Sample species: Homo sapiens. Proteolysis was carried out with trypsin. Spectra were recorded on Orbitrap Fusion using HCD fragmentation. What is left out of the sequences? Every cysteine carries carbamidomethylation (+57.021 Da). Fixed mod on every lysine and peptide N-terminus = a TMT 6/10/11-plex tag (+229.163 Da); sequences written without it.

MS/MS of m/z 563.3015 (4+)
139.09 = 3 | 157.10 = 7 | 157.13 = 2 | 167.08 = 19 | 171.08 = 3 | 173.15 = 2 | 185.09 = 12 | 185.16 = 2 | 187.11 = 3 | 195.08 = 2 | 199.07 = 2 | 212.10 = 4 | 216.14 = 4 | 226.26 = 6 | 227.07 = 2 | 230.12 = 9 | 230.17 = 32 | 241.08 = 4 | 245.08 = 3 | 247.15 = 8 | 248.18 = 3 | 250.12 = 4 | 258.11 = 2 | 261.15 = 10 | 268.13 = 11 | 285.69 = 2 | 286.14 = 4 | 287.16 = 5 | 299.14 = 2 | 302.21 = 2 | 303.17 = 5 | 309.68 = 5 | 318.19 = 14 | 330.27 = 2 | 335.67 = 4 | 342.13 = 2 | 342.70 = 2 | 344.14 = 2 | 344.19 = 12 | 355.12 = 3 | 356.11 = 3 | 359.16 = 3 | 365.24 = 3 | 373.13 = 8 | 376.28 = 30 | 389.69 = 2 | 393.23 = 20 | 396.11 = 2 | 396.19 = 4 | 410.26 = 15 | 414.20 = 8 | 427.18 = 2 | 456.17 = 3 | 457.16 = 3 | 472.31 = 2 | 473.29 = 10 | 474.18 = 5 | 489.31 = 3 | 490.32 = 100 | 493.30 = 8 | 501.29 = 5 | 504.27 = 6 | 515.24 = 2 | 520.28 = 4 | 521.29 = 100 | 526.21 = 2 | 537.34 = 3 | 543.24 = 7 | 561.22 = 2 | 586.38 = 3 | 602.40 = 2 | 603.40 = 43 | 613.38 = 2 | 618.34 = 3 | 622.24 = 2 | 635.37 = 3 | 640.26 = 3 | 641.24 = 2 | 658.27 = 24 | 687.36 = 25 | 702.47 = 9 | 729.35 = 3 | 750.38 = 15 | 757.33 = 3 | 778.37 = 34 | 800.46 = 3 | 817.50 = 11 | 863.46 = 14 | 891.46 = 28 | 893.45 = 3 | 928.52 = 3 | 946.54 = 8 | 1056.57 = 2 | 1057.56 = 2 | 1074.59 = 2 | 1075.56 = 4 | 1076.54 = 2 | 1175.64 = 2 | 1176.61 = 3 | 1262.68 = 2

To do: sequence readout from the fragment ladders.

Precursor record: m/z 563.3015 | charge 4+ | neutral mass 2249.177 Da.

The y series goes from the C-terminus, and its starting value is water plus a proton (19.018):
y1 376.28: +357.26 = K(+229.16)
y2 490.32: +114.04 = N
y3 603.40: +113.08 = L/I
y4 702.47: +99.07 = V
y5 817.50: +115.03 = D
y6 946.54: +129.04 = E
y7 1074.59: +128.05 = Q
y8 1175.64: +101.05 = T
y9 1262.68: +87.04 = S
From the final y ion to the full peptide (MH+): 987.50 = an unread stretch

b ladder as read from the N-terminus, with a proton (1.007) as the base:
b1 393.23: +392.22 = Y with the terminal +229.16
b2 521.29: +128.06 = Q
b3 618.34: +97.05 = P
b4 778.37: +160.03 = C(+57.02)
b5 891.46: +113.09 = L/I

From b 891.46, y 1262.68 and the neutral mass: 97.05 = P

The match is the peptide YQPCLPSTQEDVINK. Its calculated mass is 2249.177 Da. The masses do not tell L from I, so that choice is not read from the ladders.

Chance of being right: 99%
Fragment matches:
- 157.10: internal PS-CO
- 167.08: internal PS-H2O
- 185.09: internal PS
- 227.07: internal ED-H2O
- 230.17: intact tag
- 245.08: internal ED
- 258.11: internal QE
- 268.13: internal PST-H2O
- 286.14: internal PST
- 302.21: y3(2+)
- 355.12: internal QED-H2O
- 359.16: internal TQE
- 365.24: a1
- 373.13: internal QED
- 376.28: y1
- 393.23: b1
- 414.20: internal PSTQ
- 472.31: y2-H2O
- 473.29: y2-NH3
- 474.18: internal TQED
- 490.32: y2
- 493.30: a2
- 504.27: b2-NH3
- 521.29: b2
- 543.24: internal PSTQE
- 586.38: y3-NH3
- 603.40: y3
- 618.34: b3
- 658.27: internal PSTQED
- 702.47: y4
- 750.38: a4
- 778.37: b4
- 800.46: y5-NH3
- 817.50: y5
- 863.46: a5
- 891.46: b5
- 946.54: y6
- 1074.59: y7
- 1175.64: y8
- 1262.68: y9